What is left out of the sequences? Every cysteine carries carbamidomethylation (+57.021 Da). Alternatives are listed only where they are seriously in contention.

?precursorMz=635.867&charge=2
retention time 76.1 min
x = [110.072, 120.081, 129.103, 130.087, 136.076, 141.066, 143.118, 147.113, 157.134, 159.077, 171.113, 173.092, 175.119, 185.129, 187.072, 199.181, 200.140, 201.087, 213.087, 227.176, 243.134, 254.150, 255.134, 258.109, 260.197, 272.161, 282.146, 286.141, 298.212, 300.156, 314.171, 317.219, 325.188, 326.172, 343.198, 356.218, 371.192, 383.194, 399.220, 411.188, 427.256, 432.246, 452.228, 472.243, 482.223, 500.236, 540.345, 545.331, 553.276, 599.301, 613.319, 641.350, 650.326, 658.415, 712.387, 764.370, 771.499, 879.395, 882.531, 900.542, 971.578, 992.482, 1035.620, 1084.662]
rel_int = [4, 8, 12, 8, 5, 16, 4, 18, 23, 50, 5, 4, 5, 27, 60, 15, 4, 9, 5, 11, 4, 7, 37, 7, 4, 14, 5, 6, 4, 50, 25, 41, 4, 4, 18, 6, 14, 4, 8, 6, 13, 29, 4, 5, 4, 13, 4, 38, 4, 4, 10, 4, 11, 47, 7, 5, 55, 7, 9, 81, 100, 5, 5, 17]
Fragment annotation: 129.10 y1-H2O, 130.09 y1-NH3, 143.12 int. GI-CO, 147.11 y1, 157.13 int. AL-CO, 159.08 a2, 171.11 int. GI, 173.09 int. AE-CO, 185.13 int. AL, 187.07 b2, 199.18 int. LI-CO, 201.09 int. AE, 227.18 int. LI, 243.13 int. EL, 260.20 y2, 272.16 a3, 282.15 b3-H2O, 286.14 int. IDG, 300.16 b3, 314.17 int. LAE, 317.22 y3, 343.20 a4, 356.22 int. ELI, 371.19 b4, 399.22 int. IIDG, 427.26 int. LAEL, 432.25 y4, 472.24 a5, 482.22 b5-H2O, 500.24 b5, 545.33 y5, 613.32 b6, 658.42 y6, 771.50 y7, 882.53 y8-H2O, 900.54 y8, 971.58 y9, 1084.66 y10
Possible sequences:
  N(deam)ALAELIIDGIK 0.98
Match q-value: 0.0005
Organism: Photorhabdus laumondii
Observed mass: 1269.719 Da
Stretches of unproven order: N1-A2

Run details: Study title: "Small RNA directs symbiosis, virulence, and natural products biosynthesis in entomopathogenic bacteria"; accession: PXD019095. Sample source (organism): Photorhabdus laumondii. Proteins were digested with trypsin. MS used: Q Exactive.